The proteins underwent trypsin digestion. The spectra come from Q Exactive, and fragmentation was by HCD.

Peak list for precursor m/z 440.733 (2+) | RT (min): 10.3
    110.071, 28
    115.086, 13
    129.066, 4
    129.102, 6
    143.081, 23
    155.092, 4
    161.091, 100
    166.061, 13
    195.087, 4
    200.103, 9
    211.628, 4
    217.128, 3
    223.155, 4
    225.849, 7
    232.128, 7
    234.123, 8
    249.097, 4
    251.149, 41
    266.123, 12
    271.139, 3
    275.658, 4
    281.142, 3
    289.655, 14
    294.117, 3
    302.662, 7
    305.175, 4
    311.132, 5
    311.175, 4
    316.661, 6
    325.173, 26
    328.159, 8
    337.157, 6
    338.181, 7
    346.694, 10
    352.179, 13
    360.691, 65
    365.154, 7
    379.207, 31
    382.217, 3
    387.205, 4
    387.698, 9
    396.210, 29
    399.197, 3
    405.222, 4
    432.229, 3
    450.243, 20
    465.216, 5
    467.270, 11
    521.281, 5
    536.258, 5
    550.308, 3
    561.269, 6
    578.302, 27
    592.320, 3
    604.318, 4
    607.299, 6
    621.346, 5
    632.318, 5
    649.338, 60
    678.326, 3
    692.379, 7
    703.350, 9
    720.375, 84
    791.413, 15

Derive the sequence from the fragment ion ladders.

Neutral precursor mass: 879.451 Da, from m/z 440.733 at charge 2+.

The b series is read from the N-terminus and starts from a proton (1.007):
b2 251.149: +250.142 = possibly H + L/I
b3 379.207: +128.058 = Q
b4 450.243: +71.036 = A
b5 578.302: +128.059 = Q
b6 649.338: +71.036 = A
b7 720.375: +71.037 = A
b8 791.413: +71.038 = A
Subtracting water and the last b ion from MH+: 71.04 = A

Putting the steps together: {250.142}QAQAAAA. This is not a full sequence.

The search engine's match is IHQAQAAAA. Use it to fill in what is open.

Gap 250.142 -> IH (250.143)
Peptide mass: 879.456 Da (calculated).

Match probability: 0.99
Fragment annotation: y(2) 161.09; y(3) 232.13; b(2) 251.15; b(3) 379.21; b(4) 450.24; b(5) 578.30; b(5)^2+ 289.66; b(6) 649.34; b(6)^2+ 325.17; b(7) 720.38; b(7)^2+ 360.69; b(8) 791.41; b(8)^2+ 396.21; y(2)-18 143.08; b(5)-17^2+ 281.14; b(6)-17 632.32; b(6)-17^2+ 316.66; b(7)-17 703.35; b(7)-17^2+ 352.18; b(8)-18^2+ 387.21; b(8)-17^2+ 387.70; a(2) 223.16; a(5) 550.31; a(6) 621.35; a(7) 692.38; internal QA 200.10; internal HQ 266.12; internal AQA 271.14; internal QAQ 328.16; internal QAQA 399.20; internal HQAQ 465.22; Imm-H 110.07